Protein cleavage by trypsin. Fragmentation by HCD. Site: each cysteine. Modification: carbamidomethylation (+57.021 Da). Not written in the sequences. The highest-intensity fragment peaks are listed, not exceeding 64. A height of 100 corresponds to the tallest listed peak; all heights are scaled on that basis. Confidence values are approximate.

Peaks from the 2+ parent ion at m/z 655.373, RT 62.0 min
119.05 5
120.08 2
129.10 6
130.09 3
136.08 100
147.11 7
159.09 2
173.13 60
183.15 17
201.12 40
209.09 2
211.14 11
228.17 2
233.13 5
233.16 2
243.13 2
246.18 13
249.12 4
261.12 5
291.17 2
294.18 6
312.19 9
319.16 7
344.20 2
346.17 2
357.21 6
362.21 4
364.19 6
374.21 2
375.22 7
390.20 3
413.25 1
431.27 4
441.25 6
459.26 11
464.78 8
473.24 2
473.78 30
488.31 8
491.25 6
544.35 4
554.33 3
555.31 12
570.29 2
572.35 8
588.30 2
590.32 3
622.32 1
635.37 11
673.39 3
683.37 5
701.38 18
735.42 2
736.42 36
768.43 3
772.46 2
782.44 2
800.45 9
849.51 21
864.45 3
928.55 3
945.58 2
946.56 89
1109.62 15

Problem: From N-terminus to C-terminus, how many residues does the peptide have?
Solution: Number of residues: 11.

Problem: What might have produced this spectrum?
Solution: SLYPLTFIQ(+0.98)VK (99%)

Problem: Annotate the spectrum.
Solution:
147.11 y1
246.18 y2
375.22 y3
488.31 y4
635.37 y5
736.42 y6
849.51 y7
946.56 y8
473.78 y8^2
1109.62 y9
555.31 y9^2
201.12 b2
364.19 b3
129.10 y1-H2O
130.09 y1-NH3
228.17 y2-H2O
357.21 y3-H2O
928.55 y8-H2O
464.78 y8-H2O^2
346.17 b3-H2O
173.13 a2
183.15 internal-PL-CO
211.14 internal-PL
233.13 internal-YP-CO
243.13 internal-IQ(+0.98)
249.12 internal-TF
261.12 internal-YP
294.18 internal-PLT-H2O
312.19 internal-PLT
344.20 internal-LTF-H2O
362.21 internal-LTF
374.21 internal-LYP
390.20 internal-FIQ(+0.98)
459.26 internal-PLTF
491.25 internal-TFIQ(+0.98)
572.35 internal-PLTFI
701.38 internal-PLTFIQ(+0.98)
120.08 imm F
136.08 imm Y

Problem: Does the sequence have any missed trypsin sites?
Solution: There are none.

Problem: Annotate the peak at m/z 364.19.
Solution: Ion b3 is the peak at m/z 364.19: the first 3 residues (SLY), charge 1+.

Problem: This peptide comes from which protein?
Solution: Beta-galactosidase (GLB1, P16278), residues 400 to 410.

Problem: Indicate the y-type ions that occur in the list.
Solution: y1, y2, y3, y4, y5, y6, y7, y8 and y9.